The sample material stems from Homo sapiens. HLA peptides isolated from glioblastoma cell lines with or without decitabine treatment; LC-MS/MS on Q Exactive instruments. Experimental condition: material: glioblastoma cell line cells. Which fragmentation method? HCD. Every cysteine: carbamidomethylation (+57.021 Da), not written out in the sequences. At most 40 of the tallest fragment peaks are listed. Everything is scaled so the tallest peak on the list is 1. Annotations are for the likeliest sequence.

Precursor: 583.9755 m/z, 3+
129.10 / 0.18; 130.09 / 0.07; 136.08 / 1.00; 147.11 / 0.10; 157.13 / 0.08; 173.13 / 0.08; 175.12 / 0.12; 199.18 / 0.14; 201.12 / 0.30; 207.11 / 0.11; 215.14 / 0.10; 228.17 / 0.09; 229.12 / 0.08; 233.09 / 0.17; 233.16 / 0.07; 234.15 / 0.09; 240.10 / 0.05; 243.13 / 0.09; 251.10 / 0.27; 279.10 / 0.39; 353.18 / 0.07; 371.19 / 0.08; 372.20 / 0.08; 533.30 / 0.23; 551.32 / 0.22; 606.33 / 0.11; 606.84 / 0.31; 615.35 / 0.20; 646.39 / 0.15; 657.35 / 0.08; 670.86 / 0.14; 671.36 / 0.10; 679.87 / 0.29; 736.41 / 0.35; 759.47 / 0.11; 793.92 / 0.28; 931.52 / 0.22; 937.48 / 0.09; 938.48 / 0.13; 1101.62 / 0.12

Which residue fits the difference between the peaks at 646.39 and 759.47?
The spacing of 113.08 matches leucine or isoleucine (L/I), whose residue mass is 113.08.

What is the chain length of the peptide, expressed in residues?
It has 15 residues.

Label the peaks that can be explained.
136.08 is imm(Y), 279.10 is b2, 736.41 is y13++, 606.84 is y11-NH3++, 201.12 is DL-CO internal, 679.87 is y12++, 793.92 is y14++, 251.10 is a2, 533.30 is y4, 931.52 is y8, 551.32 is y10++, 615.35 is y11++, 129.10 is y1-H2O, 646.39 is y5, 670.86 is y12-H2O++, 1101.62 is y10, 606.33 is y11-H2O++, 759.47 is y6, 671.36 is y12-NH3++, 215.14 is LT internal, 147.11 is y1, 243.13 is LE internal, 229.12 is DL internal, 371.19 is LEQ internal, 130.09 is y1-NH3, 353.18 is LEQ-H2O internal

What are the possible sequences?
#1 YDLEQGLGDLLTERK (confidence 0.99)